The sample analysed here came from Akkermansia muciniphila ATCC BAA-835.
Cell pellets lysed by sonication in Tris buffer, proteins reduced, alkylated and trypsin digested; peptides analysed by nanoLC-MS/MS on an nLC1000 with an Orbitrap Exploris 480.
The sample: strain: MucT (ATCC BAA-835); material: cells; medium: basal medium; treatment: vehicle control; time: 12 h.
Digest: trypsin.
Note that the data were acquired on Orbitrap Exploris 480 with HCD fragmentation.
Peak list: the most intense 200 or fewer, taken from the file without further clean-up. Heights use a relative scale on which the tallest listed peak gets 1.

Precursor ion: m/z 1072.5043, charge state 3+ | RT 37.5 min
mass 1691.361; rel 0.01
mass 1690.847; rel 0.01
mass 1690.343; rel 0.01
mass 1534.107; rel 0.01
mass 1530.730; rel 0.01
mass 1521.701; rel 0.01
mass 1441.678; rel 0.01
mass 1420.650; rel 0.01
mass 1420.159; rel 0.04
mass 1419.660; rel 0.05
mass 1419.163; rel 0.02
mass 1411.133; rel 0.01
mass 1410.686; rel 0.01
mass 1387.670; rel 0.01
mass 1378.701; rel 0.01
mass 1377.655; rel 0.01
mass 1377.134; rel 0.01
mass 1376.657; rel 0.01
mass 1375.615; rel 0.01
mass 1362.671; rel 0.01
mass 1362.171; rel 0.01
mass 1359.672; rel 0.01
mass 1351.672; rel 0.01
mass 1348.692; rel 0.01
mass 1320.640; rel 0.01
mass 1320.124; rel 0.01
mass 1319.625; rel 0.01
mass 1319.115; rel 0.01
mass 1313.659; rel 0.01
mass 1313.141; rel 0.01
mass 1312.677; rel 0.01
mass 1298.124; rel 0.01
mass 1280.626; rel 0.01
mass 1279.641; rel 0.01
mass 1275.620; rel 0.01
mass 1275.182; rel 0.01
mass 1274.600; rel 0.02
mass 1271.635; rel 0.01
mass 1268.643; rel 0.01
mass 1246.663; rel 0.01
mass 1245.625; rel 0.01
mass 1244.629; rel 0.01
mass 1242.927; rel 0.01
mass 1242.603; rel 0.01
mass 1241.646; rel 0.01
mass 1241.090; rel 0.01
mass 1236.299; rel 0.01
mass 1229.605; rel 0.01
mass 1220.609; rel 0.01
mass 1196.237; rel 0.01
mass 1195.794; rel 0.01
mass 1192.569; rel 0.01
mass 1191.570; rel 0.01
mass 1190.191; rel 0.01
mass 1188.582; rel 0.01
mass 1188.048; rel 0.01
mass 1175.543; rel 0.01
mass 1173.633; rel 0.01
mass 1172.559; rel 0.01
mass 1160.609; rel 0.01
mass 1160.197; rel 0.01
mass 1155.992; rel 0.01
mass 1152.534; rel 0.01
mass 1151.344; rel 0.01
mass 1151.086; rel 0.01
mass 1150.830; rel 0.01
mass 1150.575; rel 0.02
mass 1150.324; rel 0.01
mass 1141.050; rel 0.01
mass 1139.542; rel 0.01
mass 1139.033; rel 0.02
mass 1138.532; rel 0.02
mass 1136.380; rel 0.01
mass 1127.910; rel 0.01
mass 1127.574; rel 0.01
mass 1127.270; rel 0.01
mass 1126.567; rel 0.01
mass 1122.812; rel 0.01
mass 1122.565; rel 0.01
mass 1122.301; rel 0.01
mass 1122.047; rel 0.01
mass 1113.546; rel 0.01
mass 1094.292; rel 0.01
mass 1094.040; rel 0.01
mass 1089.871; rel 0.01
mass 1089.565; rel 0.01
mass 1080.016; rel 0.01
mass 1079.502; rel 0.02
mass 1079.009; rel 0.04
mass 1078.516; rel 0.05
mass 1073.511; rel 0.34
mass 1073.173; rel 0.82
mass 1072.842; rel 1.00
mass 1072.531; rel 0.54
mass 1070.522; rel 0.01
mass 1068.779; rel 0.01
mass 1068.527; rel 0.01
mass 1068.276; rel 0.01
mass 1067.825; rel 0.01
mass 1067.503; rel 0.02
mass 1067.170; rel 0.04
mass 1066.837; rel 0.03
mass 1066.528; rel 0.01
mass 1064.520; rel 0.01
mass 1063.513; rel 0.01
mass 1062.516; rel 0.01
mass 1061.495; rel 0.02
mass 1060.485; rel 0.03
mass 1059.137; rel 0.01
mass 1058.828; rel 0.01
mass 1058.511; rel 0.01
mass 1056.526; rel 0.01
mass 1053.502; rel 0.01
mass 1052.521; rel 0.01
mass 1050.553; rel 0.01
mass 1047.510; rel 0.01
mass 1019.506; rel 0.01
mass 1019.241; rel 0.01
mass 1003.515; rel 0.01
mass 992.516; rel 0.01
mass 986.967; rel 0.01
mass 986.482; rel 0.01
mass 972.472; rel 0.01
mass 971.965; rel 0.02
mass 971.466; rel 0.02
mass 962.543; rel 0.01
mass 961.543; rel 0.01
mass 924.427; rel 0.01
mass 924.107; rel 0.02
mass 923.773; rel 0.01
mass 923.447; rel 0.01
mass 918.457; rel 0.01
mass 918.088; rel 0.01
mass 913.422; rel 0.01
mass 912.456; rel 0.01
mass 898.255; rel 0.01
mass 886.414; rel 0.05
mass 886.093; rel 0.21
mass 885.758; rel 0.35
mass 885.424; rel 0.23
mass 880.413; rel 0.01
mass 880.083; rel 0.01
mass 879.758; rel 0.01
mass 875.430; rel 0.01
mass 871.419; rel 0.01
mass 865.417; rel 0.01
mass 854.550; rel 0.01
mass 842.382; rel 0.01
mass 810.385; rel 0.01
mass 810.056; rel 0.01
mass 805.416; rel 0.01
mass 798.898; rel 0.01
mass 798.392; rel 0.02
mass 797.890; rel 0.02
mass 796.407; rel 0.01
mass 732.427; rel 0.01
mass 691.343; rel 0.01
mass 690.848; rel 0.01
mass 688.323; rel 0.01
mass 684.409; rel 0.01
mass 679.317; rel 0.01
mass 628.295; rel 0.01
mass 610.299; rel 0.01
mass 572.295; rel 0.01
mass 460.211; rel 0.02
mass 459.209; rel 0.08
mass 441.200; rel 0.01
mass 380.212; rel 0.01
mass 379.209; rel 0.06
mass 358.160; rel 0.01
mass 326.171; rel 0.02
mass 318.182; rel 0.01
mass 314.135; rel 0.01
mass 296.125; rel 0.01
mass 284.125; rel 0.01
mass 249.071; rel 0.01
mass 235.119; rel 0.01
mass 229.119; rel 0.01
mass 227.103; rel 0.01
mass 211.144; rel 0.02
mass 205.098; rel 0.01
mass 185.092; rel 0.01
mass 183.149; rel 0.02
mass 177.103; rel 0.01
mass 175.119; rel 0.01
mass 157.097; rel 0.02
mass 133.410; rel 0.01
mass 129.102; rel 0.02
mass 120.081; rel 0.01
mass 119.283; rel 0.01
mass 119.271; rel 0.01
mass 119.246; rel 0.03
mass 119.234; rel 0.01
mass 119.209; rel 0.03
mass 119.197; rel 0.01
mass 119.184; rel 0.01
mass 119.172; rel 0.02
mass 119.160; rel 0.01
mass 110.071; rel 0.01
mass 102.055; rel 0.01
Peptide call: GFLEDPEWNRLQQRGDVDFAYANDFGR
ID confidence: 90%
Could also be: none found
Mods: none; Explained intensity: 12%; Bond coverage: 12 of 26; Taxon: Akkermansia muciniphila; Measured neutral mass: 3214.491 Da; Stretches of unproven order: E4-N9, L11-D16, V17-D18, A22-D24, F25-G26
Fragment ions:
- 102.055: immonium E
- 120.081: immonium F
- 175.119: y1
- 177.103: a2
- 205.098: b2
- 318.182: b3
- 358.160: internal LED
- 379.209: y3
- 380.212: y3 M+1
- 679.317: y6
- 796.407: internal PEWNRL
- 842.382: y7
- 913.422: y8
- 971.466: b16(2+)
- 971.965: b16(2+) M+1
- 972.472: b16(2+) M+2
- 986.482: y17(2+)
- 1053.502: y26(3+)
- 1060.485: y9
- 1061.495: y9 M+1
- 1064.520: y18(2+)
- 1066.837: p-17(3+)
- 1067.170: p-17(3+) M+1
- 1067.503: p-17(3+) M+2
- 1078.516: b18(2+)
- 1079.009: b18(2+) M+1
- 1079.502: b18(2+) M+2
- 1274.600: y11
- 1319.115: y22-17(2+)
- 1319.625: y22-17(2+) M+1
- 1320.124: y22-17(2+) M+2
- 1419.163: b24(2+)
- 1419.660: b24(2+) M+1
- 1420.159: b24(2+) M+2
- 1420.650: b24(2+) M+3